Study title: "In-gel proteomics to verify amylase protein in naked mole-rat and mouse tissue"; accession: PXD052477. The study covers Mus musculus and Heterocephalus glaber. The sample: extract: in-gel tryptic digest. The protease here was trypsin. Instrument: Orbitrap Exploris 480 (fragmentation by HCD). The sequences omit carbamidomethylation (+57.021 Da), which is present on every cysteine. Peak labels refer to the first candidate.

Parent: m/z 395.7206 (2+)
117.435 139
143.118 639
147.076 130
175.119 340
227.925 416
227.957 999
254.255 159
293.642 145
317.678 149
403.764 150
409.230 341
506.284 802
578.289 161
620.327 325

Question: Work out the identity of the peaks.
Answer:
175.119,y1
409.230,y3
506.284,y4
620.327,y5
143.118,a2

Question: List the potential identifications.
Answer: {"GLNPPHR": 0.98}

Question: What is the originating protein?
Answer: Arf-GAP domain and FG repeat-containing protein 1 (Agfg1, Q8K2K6, Mus musculus), residues 58 to 64 (not unique: other genes encoding it, 5).

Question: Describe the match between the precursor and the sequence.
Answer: The error is +2.6 ppm, given a calculated m/z of 395.7196.